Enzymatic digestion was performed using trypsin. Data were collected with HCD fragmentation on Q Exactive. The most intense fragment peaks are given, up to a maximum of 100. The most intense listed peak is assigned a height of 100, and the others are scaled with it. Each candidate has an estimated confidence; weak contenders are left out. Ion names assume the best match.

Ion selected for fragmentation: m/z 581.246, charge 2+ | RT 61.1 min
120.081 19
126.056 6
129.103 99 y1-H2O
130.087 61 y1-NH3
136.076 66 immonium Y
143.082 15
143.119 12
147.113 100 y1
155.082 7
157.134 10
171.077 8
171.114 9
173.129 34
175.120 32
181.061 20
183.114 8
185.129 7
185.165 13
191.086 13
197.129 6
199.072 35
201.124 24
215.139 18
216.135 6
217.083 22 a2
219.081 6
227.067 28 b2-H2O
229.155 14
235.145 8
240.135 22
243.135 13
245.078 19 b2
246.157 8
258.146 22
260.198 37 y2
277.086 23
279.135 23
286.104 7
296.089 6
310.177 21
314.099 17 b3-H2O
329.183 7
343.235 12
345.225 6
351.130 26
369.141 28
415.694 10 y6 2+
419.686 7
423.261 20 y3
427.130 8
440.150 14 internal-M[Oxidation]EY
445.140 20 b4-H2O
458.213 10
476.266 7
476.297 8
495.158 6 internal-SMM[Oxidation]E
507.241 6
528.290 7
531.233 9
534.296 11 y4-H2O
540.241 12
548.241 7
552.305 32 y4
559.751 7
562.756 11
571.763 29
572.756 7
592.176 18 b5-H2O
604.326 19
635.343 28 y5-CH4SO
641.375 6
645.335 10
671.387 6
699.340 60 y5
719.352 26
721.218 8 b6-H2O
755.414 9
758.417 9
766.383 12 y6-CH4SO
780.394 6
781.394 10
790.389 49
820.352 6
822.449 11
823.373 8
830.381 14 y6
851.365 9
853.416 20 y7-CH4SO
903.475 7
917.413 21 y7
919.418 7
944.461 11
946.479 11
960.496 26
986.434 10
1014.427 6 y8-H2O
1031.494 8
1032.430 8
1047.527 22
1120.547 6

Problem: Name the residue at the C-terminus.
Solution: K, that is, lysine.

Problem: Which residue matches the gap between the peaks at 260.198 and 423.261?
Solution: It works out to 163.063, which fits tyrosine (Y) (residue mass 163.063).

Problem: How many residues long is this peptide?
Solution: 9 residues in total.

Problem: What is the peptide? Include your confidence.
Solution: EDSMM[Oxidation]EYLK (prob. 99%)

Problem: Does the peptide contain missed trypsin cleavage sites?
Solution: Zero missed sites.